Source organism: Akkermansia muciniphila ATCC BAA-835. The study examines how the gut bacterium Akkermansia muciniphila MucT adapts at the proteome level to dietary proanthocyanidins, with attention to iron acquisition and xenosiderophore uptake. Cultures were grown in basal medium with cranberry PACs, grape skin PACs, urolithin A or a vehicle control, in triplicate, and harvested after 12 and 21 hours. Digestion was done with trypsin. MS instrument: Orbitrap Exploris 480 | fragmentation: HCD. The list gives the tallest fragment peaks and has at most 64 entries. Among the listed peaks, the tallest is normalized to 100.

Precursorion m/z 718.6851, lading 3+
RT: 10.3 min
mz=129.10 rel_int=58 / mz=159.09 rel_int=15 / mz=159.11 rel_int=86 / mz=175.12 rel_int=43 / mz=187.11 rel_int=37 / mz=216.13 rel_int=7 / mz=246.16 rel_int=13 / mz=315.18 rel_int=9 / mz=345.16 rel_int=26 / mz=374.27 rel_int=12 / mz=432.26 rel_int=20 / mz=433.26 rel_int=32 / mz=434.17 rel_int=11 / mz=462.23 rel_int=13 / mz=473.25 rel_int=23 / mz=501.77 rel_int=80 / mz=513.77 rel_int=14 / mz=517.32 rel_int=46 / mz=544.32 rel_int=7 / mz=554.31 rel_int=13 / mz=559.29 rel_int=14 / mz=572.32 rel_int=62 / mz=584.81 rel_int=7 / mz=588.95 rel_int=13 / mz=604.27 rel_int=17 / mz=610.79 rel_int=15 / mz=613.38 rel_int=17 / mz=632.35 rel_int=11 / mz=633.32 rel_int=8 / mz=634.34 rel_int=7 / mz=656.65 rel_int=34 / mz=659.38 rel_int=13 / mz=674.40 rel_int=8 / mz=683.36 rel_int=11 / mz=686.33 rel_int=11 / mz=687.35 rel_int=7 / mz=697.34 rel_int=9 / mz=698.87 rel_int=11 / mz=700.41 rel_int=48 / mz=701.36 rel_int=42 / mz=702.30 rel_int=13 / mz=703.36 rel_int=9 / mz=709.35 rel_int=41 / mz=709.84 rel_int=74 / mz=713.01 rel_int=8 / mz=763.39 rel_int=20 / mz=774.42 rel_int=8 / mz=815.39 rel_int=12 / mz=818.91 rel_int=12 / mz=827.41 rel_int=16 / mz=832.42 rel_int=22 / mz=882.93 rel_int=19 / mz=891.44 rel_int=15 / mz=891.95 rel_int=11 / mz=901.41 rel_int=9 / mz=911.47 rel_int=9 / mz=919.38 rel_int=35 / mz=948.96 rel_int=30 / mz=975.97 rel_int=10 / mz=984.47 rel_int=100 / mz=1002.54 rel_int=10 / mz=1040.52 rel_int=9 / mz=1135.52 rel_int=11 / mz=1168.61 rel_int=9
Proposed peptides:
1. SVADQQEEVKEHDQKIDR 99%
Molecular formula: C88H144N28O35
Mass error: -0.7 ppm
Share of listed intensity explained: 35%
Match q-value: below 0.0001
Protein match: Chromosome partition protein Smc (Amuc_0706, B2UQ08)
Position in protein: 96-113
Neutral mass: 2153.033 Da
Residues whose order the peaks leave open: S1-V2, Q14-D17
Annotation: a(2) = 159.11 | y(1) = 175.12 | b(2) = 187.11 | y(9)(2+) = 584.81 | y(10)(2+) = 634.34 | y(16)(3+) = 656.65 | y(5) = 659.38 | y(11)(2+) = 698.87 | parent-NH3(3+) = 713.01 | y(12)(2+) = 763.39 | y(6) = 774.42 | y(13)-NH3(2+) = 818.91 | y(13)(2+) = 827.41 | y(14)-NH3(2+) = 882.93 | y(14)(2+) = 891.44 | y(7) = 911.47 | y(15)(2+) = 948.96 | y(16)-NH3(2+) = 975.97 | y(16)(2+) = 984.47 | y(8) = 1040.52 | y(9) = 1168.61